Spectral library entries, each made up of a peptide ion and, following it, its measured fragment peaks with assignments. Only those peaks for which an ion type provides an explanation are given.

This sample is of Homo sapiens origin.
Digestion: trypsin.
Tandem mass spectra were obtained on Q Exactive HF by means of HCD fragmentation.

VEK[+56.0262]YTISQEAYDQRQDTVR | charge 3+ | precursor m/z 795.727
1. 175.119: 16 <y1>
2. 201.124: 19 <a2>
3. 229.119: 12 <b2>
4. 296.160: 11 <EK[+56.0262]-H2O internal>
5. 314.171: 10 <EK[+56.0262] internal>
6. 320.198: 14 <K[+56.0262]Y-CO internal>
7. 348.190: 7 <K[+56.0262]Y internal>
8. 375.236: 20 <y3>
9. 395.231: 8 <b3-H2O>
10. 413.240: 40 <b3>
11. 451.744: 18 <y7++>
12. 509.260: 6 <y8++>
13. 626.311: 8 <y10++>
14. 754.859: 8 <y12++>
15. 798.375: 65 <y13++>
16. 854.918: 38 <y14++>
17. 896.437: 6 <y15-H2O++>
18. 902.485: 13 <y7>
19. 905.442: 88 <y15++>
20. 977.966: 11 <y16-H2O++>
21. 978.456: 10 <y16-NH3++>
22. 986.974: 100 <y16++>
23. 1079.036: 38 <y17++>
24. 1143.553: 6 <y18++>
Match confidence: 90%

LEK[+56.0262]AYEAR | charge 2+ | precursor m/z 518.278
1. 86.097: 100 <immonium L/I>
2. 102.055: 14 <immonium E>
3. 136.076: 33 <immonium Y>
4. 158.092: 15 <y1-NH3>
5. 175.120: 84 <y1>
6. 215.140: 47 <a2>
7. 243.134: 17 <b2>
8. 246.156: 30 <y2>
9. 397.213: 15 <y6++>
10. 427.256: 15 <b3>
11. 538.266: 34 <y4>
12. 609.300: 78 <y5>
13. 793.423: 58 <y6>
14. 922.450: 16 <y7>
Match confidence: 90%

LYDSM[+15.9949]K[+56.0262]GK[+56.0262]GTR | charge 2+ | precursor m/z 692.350
1. 136.076: 84 <immonium Y>
2. 175.119: 28 <y1>
3. 249.160: 100 <a2>
4. 276.166: 7 <y2>
5. 277.154: 22 <b2>
6. 279.097: 8 <YD internal>
7. 316.165: 4 <y3-NH3>
8. 333.188: 40 <y3>
9. 366.128: 4 <YDS internal>
10. 392.182: 14 <b3>
11. 419.197: 4 <SM[+15.9949]K[+56.0262] internal>
12. 453.248: 8 <y7++>
13. 464.764: 7 <y8-CH4SO++>
14. 487.757: 4 <y8-H2O++>
15. 496.766: 10 <y8++>
16. 517.308: 13 <y4>
17. 522.276: 6 <y9-CH4SO++>
18. 545.275: 10 <y9-H2O++>
19. 554.276: 4 <y9++>
20. 574.331: 83 <y5>
21. 603.812: 6 <y10-CH4SO++>
22. 626.802: 5 <y10-H2O++>
23. 635.803: 8 <y10++>
24. 660.350: 7 <p-CH4SO++>
25. 758.453: 49 <y6>
26. 841.493: 13 <y7-CH4SO>
27. 905.488: 15 <y7>
28. 928.522: 29 <y8-CH4SO>
29. 992.521: 32 <y8>
30. 1043.550: 64 <y9-CH4SO>
31. 1090.531: 6 <b9-H2O>
32. 1107.547: 64 <y9>
33. 1206.615: 7 <y10-CH4SO>
34. 1270.610: 8 <y10>
Match confidence: 90%